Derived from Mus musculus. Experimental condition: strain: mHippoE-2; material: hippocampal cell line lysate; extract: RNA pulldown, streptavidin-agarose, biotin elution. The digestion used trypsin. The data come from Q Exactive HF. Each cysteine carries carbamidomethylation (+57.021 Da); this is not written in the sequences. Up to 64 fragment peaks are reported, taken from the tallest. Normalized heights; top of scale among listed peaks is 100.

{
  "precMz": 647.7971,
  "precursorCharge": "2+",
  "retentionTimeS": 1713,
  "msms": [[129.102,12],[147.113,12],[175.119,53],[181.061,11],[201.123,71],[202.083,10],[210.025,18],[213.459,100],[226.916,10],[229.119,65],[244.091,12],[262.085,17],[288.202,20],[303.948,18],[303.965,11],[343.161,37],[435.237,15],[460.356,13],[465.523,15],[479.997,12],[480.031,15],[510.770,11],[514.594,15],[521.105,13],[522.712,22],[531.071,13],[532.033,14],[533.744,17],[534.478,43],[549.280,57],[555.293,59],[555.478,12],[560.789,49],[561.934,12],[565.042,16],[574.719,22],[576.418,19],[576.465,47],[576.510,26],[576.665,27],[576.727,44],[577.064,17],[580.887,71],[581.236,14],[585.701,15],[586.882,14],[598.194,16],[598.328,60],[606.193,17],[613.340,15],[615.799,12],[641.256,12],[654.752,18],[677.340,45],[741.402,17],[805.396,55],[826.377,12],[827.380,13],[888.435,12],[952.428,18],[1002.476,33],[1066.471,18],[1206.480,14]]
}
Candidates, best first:
1. VENM[+15.9949]QQNM[+15.9949]IR - 99%
Modified residues: oxidation on M4 and oxidation on M8
Formula: C50H87N17O19S2
Calculated mass: 1293.5806 Da
Precursor error: -0.7 ppm
Explained intensity: 35%
Bonds covered: 8 of 9
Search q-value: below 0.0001
Source protein: Box C/D snoRNA protein 1 (Znhit6, Q3UFB2)
Residues: 398-407
Measured neutral mass: 1293.580 Da
Residues the ladder does not order: V1-E2
Annotation: 201.123 -> a2 | 229.119 -> b2 | 549.280 -> y4 | 805.396 -> y6 | 175.119 -> y1 | 677.340 -> y5 | 343.161 -> b3 | 1002.476 -> y8-CH4SO | 288.202 -> y2 | 1066.471 -> y8 | 952.428 -> y7 | 533.744 -> y8^2+ | 741.402 -> y6-CH4SO | 613.340 -> y5-CH4SO | 435.237 -> y3 | 888.435 -> y7-CH4SO | 615.799 -> p-CH4SO^2+